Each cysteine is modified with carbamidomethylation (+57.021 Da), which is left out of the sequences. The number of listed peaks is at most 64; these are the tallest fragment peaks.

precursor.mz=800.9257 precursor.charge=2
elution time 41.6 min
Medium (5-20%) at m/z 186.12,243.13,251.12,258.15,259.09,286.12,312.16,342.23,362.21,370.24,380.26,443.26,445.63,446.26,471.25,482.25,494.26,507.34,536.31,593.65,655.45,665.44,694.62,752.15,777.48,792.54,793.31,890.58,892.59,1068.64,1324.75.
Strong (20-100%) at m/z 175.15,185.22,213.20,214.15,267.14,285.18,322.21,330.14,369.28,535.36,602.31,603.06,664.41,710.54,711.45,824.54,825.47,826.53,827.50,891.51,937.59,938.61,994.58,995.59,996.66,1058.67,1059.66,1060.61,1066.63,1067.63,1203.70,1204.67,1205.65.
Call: VNALHELNPMLGHR
Certainty: high, 99%
Modifications: none | Molecular formula: C69H113N23O19S | Intensity explained: 62% | From protein: Pyruvate, phosphate dikinase (Tb11.02.4150, Q385E1) | Residues: 678-691 | Precursor neutral mass: 1599.837 Da | Residues whose order the peaks leave open: V1-N2, P9-M10
Marked peaks:
- y1, 175.15
- b2, 214.15
- b3-H2O, 267.14
- b3, 285.18
- y2, 312.16
- y3, 369.28
- b4-H2O, 380.26
- b8++, 446.26
- y4, 482.25
- a5, 507.34
- b5, 535.36
- b5 13C, 536.31
- y10++, 602.31
- b6, 664.41
- b6 13C, 665.44
- y12++, 694.62
- y6, 710.54
- y6 13C, 711.45
- b7, 777.48
- y7, 824.54
- y7 13C, 825.47
- b8, 891.51
- b8 13C, 892.59
- y8, 937.59
- y8 13C, 938.61
- y9, 1066.63
- y9 13C, 1067.63
- y10, 1203.70
- y10 13C, 1204.67

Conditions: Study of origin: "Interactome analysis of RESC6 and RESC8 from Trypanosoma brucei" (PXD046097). Source organism: Trypanosoma brucei. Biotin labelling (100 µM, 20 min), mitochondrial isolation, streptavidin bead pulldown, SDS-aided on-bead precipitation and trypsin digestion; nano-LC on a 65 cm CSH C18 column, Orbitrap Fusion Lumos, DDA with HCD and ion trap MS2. Conditions of this sample: strain: procyclic form 29-13; material: mitochondrial extract; extract: streptavidin pulldown of biotinylated proteins; genotype: RESC8-TurboID, RESC14 RNAi. For digestion, trypsin was used. MS/MS on Orbitrap Fusion Lumos, fragmentation by HCD. Fragment tolerance: 0.5 m/z.